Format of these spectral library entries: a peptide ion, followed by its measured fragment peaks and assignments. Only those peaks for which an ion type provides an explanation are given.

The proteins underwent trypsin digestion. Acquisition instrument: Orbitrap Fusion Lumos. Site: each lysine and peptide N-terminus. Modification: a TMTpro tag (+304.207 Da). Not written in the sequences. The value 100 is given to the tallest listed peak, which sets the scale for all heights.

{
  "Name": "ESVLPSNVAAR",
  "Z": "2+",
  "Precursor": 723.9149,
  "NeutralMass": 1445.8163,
  "mz": [175.118,229.129,246.156,281.124,299.133,300.166,305.215,317.193,398.203,406.262,416.260,434.256,469.240,513.275,521.288,530.302,540.276,592.364,602.341,620.356,697.359,714.387,714.908,733.439,827.470,917.531,926.544,1013.570,1031.567,1130.639],
  "intensity": [34,6,5,8,13,8,10,4,11,11,7,41,7,6,23,8,7,12,4,47,21,65,24,100,34,6,18,71,21,5],
  "assignment": ["y1+","y2-NH3+","y2+","int. PSN-H2O","int. PSN","y3-NH3+","cleaved tag","y3+","int. PSNV","a1+","y4+","b1+","int. PSNVA","y5-NH3+","b2+","y5+","int. PSNVAA","a3+","b3-H2O+","b3+","y7-NH3+","y7+","precursor-H2O++","b4+","y8+","b6+","y9+","y10+","b7+","b8+"]
}
Probability: 0.99

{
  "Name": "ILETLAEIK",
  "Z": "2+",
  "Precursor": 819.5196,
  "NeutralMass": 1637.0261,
  "mz": [305.213,344.181,390.303,418.298,451.319,531.381,564.403,632.427,660.424,675.435,693.446,733.476,743.464,761.471,764.481,810.514,846.558,856.547,874.555,877.568,945.592,960.604,978.615,1046.645,1074.635,1089.638,1107.655,1187.720,1220.742],
  "intensity": [29,3,32,100,93,41,53,6,55,6,42,5,10,48,48,17,8,13,36,23,48,4,26,3,71,4,23,30,36],
  "assignment": ["cleaved tag","int. LET","a1+","b1+","y1+","b2+","y2+","a3+","b3+","y3-H2O+","y3+","a4+","b4-H2O+","b4+","y4+","precursor-H2O++","a5+","b5-H2O+","b5+","y5+","b6+","y6-H2O+","y6+","a7+","b7+","y7-H2O+","y7+","b8+","y8+"]
}
Probability: 0.99

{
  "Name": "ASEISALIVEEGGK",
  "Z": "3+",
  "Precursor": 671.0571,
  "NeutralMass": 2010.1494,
  "mz": [451.319,508.340,565.362,592.324,694.404,705.409,774.432,792.436,805.438,823.447,845.472,863.477,922.519,976.560],
  "intensity": [94,40,65,40,67,20,26,18,17,43,19,100,22,80],
  "assignment": ["y1+","y2+","y3+","b3+","y4+","b4+","b5-H2O+","b5+","y5-H2O+","y5+","b6-H2O+","b6+","y6+","b7+"]
}
Probability: 0.99